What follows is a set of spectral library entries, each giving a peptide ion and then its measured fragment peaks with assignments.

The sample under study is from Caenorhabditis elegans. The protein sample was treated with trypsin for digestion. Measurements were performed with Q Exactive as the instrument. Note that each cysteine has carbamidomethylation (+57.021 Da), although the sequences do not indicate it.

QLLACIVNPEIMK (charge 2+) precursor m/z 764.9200
1287.68 42 (y11)
1177.64 7
1174.60 48 (y10)
1103.55 63 (y9)
1073.54 22
1008.06 8
969.87 8
943.52 36 (y8)
894.48 9 (b8-H2O)
884.96 8
854.92 7
841.41 11
830.44 50 (y7)
772.89 23
755.91 61 (p-H2O(2+))
745.85 11
731.38 53 (y6)
682.37 8
661.34 9
650.29 7
624.32 13
617.33 68 (y5)
586.30 8 (b5)
560.28 9
553.30 8
546.04 7
478.27 7
458.24 7 (LLAC internal)
454.23 10 (NPEI internal)
446.25 8
409.24 27 (b4-NH3)
391.24 12 (y3)
371.23 11
355.23 59 (b3)
345.16 13 (LAC internal)
338.21 54 (b3-NH3)
278.15 32 (y2)
269.14 54
242.15 73 (b2)
214.15 94 (a2)
210.02 41
197.13 40
147.11 32 (y1)
129.10 53 (y1-H2O)
120.08 100
Match confidence: very likely

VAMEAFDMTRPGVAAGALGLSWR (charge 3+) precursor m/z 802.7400
1292.55 9
1254.69 14 (y13)
1154.57 21
1118.56 64 (y21(2+))
1053.03 67 (y20(2+))
1044.51 9 (y20-NH3(2+))
1001.54 11 (y10)
988.51 100 (y19(2+))
952.99 73 (y18(2+))
903.47 10
879.46 51 (y17(2+))
859.47 11 (y8)
821.94 37 (y16(2+))
820.74 7
805.47 10
780.75 8
756.42 12 (y15(2+))
731.42 8 (y6)
706.40 7
634.34 8
618.34 12 (y5)
599.82 10
417.13 6
413.27 7
332.13 23 (AME internal)
302.15 7 (b3)
294.64 6
277.14 6
261.09 11 (ME internal)
257.13 6
243.13 7
210.02 15
203.09 7 (AM internal)
197.13 7
178.05 10
175.12 9 (y1)
171.11 22 (b2)
Match confidence: near certain

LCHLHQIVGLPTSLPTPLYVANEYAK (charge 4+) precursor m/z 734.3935
1374.64 5
1365.69 14 (y12)
1347.67 10 (y12-H2O)
1207.60 14
1171.64 41 (b10)
1167.60 34 (y10)
1153.08 5
1093.58 6
1070.54 7 (y9)
1058.55 13 (b9)
1039.49 6
1035.46 13
1001.53 14 (b8)
993.49 6
957.47 44 (y8)
941.04 5
923.46 37
903.46 11
902.46 5 (b7)
892.43 10
874.44 5
866.94 5
856.92 5
823.41 4
818.91 5
810.38 21
794.41 27 (y7)
789.39 6 (b6)
785.43 10 (b14(2+))
732.39 7
731.89 4
728.89 5 (b13(2+))
719.88 14 (b13-H2O(2+))
711.38 4
695.33 29 (y6)
676.36 13 (b12-H2O(2+))
675.35 7
674.34 5 (y12-H2O(2+))
658.36 4
591.29 23
586.32 28 (b10(2+))
584.80 20
578.81 12
572.32 4
569.33 6
529.78 29 (b9(2+))
474.26 4
451.73 15 (b7(2+))
435.27 6
395.19 16 (b6(2+))
381.21 6 (y3)
355.02 10
341.22 14 (QIV internal)
339.68 4
327.20 13
286.14 5 (PTS internal)
268.13 13 (PTS-H2O internal)
262.12 5
250.12 15
243.13 5
242.15 5 (QI internal)
227.17 5
210.03 100
204.13 5
Match confidence: near certain

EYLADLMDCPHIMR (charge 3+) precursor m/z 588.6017
1059.45 32 (y8)
1003.57 7
949.51 100
932.52 17
928.41 53 (y7)
862.48 9
813.38 34 (y6)
805.45 22
732.41 9
702.45 21
680.31 7
653.36 70 (y5)
644.28 9 (y10(2+))
633.33 6
595.32 18
586.77 21 (y9(2+))
558.31 6
534.33 11
530.23 26 (y8(2+))
524.33 5
503.29 30
502.79 16
488.32 6
464.71 6 (y7(2+))
457.27 7
419.24 10 (y3)
407.20 10 (y6(2+))
405.21 8
403.23 5
388.19 24 (b3-H2O)
384.27 6
374.23 8
344.18 6
328.22 7
310.21 27
306.16 19 (y2)
300.15 34 (LAD internal)
292.13 36
265.12 58 (a2)
247.11 22
243.13 56
229.12 25
215.14 30
210.02 59
205.10 35
199.18 69
185.13 36
136.08 36 (imm Y)
129.10 17
Match confidence: near certain